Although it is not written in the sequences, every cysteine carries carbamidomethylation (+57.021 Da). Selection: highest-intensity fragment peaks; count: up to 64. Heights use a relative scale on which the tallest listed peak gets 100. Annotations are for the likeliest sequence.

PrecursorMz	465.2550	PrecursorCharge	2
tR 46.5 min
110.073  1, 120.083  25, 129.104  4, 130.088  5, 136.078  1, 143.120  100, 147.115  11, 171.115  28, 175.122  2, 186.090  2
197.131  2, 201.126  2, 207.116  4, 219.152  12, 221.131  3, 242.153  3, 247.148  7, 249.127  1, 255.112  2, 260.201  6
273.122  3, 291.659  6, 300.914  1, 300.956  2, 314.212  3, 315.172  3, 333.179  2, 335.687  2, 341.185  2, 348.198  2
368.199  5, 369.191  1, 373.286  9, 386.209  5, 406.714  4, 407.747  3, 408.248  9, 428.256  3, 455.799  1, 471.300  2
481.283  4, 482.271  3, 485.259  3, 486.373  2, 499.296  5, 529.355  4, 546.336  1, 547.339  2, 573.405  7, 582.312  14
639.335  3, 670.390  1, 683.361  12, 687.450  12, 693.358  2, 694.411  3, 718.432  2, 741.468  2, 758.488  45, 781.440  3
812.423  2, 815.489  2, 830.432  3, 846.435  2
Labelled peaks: {"120.083": "F immonium", "136.078": "Y immonium", "175.122": "y1", "219.152": "a2", "247.148": "b2", "291.659": "y4++", "333.179": "y5-H2O++", "348.198": "b3", "406.714": "y6-H2O++", "485.259": "y3", "582.312": "y4", "683.361": "y5", "812.423": "y6-H2O", "830.432": "y6"}
Possible peptides:
#1 VFTPYFR 98%
Modified residues: none
Formula: C47H64N10O10
Calculated monoisotopic mass: 928.4807 Da
Error: +15.9 ppm
Intensity explained: 22%
Backbone bonds with an ion: 5 of 6
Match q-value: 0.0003
Measured neutral mass: 928.495 Da

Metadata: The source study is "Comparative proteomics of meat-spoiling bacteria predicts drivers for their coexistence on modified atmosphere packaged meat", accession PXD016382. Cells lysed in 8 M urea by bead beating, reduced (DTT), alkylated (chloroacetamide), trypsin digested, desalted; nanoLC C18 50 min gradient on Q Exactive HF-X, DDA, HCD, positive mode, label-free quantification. Protease used: trypsin. The fragmentation method was HCD, and the measurements were made on Q Exactive HF-X.